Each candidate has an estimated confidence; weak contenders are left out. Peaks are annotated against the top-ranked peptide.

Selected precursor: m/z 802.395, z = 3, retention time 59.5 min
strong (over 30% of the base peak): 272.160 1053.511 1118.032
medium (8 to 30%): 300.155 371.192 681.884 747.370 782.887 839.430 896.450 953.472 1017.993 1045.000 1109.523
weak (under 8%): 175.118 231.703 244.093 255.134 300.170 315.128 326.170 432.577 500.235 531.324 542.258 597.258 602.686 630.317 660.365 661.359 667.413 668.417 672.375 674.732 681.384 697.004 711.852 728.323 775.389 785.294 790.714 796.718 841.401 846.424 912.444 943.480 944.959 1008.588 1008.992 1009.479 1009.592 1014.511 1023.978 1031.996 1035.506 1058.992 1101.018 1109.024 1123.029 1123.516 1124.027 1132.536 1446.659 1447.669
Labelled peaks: 175.118 y1 +R; 531.324 y5; 660.365 y6 +E; 775.389 y7 +D; 846.424 y8 +A; 630.317 y11 2+ +RQE; 711.852 y12 2+ +Y; 747.370 y13 2+ +A; 782.887 y14 2+ +A; 839.430 y15 2+ +L; 896.450 y16 2+ +N; 953.472 y17 2+ +N; 1017.993 y18 2+ +E; 1053.511 y19 2+ +A; 1118.032 y20 2+ +E; 300.155 b2 +(cam)-LE; 371.192 b3 +A; 500.235 b4 +E; 728.323 b6 +NN; 841.401 b7 +L; 912.444 b8 +A; 1023.978 b18 2+; 944.959 y17-NH3 2+; 1008.992 y18-H2O 2+; 1009.479 y18-NH3 2+; 1045.000 y19-NH3 2+; 1109.024 y20-H2O 2+; 1109.523 y20-NH3 2+; 272.160 a2; 796.718 precursor-NH3 3+; 244.093 internal-EN; 315.128 internal-AEN
Match: (cam)-LEAENNLAAYRQEADEATLAR - 0.80

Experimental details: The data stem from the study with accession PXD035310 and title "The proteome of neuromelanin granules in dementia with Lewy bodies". Taxon: Homo sapiens. Proteins were proteolysed with trypsin. Recorded with HCD fragmentation (instrument: Orbitrap Fusion Lumos).